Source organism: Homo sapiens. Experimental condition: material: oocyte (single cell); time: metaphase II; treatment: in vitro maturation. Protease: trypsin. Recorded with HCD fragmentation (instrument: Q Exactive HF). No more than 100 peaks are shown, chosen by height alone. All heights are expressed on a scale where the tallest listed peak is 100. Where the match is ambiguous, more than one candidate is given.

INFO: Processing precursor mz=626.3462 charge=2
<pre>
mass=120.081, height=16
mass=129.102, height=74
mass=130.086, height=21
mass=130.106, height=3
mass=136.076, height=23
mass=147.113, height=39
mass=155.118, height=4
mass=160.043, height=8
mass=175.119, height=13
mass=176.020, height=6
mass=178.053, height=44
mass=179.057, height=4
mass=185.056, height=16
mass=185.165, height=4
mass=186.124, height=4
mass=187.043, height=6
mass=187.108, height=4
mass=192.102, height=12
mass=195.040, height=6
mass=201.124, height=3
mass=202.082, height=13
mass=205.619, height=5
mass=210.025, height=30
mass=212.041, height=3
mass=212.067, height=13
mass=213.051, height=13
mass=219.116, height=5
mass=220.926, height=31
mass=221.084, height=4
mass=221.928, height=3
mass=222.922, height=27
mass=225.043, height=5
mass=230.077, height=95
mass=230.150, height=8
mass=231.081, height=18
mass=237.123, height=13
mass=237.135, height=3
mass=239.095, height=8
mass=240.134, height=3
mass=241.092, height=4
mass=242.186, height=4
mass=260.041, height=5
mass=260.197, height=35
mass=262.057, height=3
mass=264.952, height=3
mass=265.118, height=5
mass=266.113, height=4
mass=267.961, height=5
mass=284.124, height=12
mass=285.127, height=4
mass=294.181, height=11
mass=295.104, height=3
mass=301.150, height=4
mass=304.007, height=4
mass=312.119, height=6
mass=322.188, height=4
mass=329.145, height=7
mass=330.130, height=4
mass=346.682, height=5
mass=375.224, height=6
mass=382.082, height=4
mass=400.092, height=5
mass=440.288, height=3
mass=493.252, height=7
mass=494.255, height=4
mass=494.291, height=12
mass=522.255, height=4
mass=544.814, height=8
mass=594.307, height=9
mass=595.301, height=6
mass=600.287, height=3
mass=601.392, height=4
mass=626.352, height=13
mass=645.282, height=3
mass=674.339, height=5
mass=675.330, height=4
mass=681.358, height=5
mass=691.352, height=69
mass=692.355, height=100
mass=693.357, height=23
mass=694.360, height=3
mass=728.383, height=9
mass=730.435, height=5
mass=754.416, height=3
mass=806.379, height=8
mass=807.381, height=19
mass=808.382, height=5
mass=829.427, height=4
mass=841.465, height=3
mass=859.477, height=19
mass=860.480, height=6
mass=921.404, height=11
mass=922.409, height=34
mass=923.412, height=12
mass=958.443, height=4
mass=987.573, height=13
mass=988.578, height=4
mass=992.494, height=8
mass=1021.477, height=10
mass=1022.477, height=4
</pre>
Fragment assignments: y1 +K (147.113), y2 +I (260.197), y3 +D (375.224), y5 +LL (601.392), y6 +E (730.435), y7 +E (859.477), y8 +K (987.573), y8 2+ (494.291), y9 2+ +T (544.814), b2 +YT (265.118), b4 +KE (522.255), b8 (992.494), y1-H2O (129.102), y1-NH3 (130.086), y2-H2O (242.186), y7-H2O (841.465), a2 (237.123), Y immonium (136.076), y1-H2O 13C (130.106), y7 13C (860.480), y8 13C (988.578)
Peptide: YTKEELLDIK
Certainty: high, 99%
Modifications: none
Elemental formula: C57H94N12O19
Calculated monoisotopic mass: 1250.6758 Da
Matched intensity: 25%
Backbone bonds with an ion: 8 of 9
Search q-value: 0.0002
Observed mass: 1250.678 Da
Stretches of unproven order: none
Further peaks fit a co-eluting peptide: DNVDDPTGNFR [z=2] - y1 (175.119), b2 (230.077), y2 (322.188), b3 (329.145), y4 (493.252), y6 (691.352), y7 (806.379), y8 (921.404)